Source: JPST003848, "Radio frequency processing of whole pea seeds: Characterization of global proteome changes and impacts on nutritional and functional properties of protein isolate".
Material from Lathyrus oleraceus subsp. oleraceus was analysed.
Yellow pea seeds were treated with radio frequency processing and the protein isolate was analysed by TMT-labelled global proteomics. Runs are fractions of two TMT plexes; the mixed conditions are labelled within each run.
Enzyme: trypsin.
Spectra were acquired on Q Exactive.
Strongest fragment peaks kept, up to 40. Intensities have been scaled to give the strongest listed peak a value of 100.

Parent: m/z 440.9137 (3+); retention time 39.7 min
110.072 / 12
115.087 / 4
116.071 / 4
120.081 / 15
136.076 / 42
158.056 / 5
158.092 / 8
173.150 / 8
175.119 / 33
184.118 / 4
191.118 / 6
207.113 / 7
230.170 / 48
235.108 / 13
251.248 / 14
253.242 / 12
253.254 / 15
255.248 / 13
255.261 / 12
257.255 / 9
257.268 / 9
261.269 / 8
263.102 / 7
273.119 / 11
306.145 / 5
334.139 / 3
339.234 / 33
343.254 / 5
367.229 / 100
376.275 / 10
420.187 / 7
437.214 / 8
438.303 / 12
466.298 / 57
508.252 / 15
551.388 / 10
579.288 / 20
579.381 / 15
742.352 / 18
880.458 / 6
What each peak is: y1+ (175.119); y3+ (437.214); y4+ (508.252); y5+ (579.288); y6+ (742.352); b1+ (367.229); b1++ (184.118); b2+ (466.298); b3+ (579.381); y1-NH3+ (158.092); y2-NH3+ (273.119); y3-NH3+ (420.187); a1+ (339.234); a2+ (438.303); a3+ (551.388); int(YA-CO) (207.113); int(YA) (235.108); int(FD) (263.102); int(YAA) (306.145); int(AFD) (334.139); Imm-H (110.072); Imm-F (120.081); Imm-Y (136.076); tag ion (230.170)
Interpretation: [TMT6plex]-HVIYAAFDR (firm)
Chemical formula: C59[13C]4H94N15[15N]O15 | Monoisotopic mass: 1319.7189 Da | Precursor error: +0.3 ppm | Matched intensity: 79% | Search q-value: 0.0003 | Precursor neutral mass: 1319.719 Da | Residues the ladder does not order: F7-D8